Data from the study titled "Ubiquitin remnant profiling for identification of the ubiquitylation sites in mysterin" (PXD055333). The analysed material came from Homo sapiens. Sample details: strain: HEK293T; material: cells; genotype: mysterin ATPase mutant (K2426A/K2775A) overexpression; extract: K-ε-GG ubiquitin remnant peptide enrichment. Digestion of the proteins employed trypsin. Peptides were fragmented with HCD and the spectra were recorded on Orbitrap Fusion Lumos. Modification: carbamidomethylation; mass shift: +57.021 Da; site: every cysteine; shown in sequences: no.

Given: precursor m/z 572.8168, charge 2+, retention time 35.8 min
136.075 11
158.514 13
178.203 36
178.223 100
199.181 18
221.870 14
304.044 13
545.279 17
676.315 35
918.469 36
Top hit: LLK(+114.04)MQNQR
Confidence: 0.90
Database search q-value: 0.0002 | From protein: Ferritin light chain (FTL, P02792) | Protein positions: 66-73 | Species: Homo sapiens
What each peak is: 545.279 = y4, 676.315 = y5, 918.469 = y6, 199.181 = a2